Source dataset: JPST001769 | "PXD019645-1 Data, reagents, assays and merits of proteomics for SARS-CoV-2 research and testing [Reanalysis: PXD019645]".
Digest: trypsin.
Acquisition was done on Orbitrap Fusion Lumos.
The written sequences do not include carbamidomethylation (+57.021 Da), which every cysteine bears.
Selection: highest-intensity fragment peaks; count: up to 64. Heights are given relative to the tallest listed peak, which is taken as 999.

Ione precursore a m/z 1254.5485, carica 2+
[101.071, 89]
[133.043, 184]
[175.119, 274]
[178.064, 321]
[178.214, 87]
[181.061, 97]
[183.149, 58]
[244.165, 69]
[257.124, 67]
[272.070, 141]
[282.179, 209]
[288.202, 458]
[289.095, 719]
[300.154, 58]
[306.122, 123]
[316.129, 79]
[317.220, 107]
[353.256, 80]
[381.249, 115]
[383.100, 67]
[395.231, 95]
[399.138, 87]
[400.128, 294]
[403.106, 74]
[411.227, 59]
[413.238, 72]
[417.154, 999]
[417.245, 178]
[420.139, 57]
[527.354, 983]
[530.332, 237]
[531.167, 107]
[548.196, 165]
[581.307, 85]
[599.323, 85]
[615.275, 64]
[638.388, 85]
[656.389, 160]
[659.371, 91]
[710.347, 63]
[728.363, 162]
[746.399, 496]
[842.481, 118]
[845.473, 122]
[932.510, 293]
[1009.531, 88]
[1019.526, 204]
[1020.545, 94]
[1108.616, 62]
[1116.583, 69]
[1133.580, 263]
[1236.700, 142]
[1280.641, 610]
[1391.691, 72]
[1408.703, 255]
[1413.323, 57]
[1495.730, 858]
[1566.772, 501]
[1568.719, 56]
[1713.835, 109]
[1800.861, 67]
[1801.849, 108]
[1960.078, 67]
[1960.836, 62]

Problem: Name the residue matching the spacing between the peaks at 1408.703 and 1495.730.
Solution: Observed 87.027, residue mass 87.032, matched to serine (S).

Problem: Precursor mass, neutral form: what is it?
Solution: Multiplying (m/z − 1.00728) by 2 gives a neutral mass of 2507.082 Da.

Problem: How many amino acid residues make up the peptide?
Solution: Peptide length = 21 residues.

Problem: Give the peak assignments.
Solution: y1+ +R (175.12); y2+ +L (288.20); y3+ +E (417.25); y4+ +L (530.33); y5+ +E (659.37); y6+ +S (746.40); y7+ +V (845.47); y8+ +S (932.51); y9+ +S (1019.53); y10+ +N (1133.58); y11+ +F (1280.64); y12+ +Q (1408.70); y13+ +S (1495.73); y14+ +A (1566.77); y15+ +F (1713.84); y16+ +S (1800.86); b2+ +CQ (289.10); b3+ +Q (417.15); b4+ +M (548.20); y12-NH3+ (1391.69); b2-NH3+ (272.07); b3-H2O+ (399.14); b3-NH3+ (400.13); b4-NH3+ (531.17); a1+ (133.04); int QQ (257.12); int QMC (420.14); imm(Q) (101.07)

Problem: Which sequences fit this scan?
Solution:
- CQQMCSFASQFNSSVSELELR, high, 99%

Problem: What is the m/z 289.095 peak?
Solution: The peak at m/z 289.095 is b2+: the first 2 residues (CQ), charge 1+.

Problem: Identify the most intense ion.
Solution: m/z 417.154 corresponds to b3+, i.e. the first 3 residues (CQQ), charge 1+.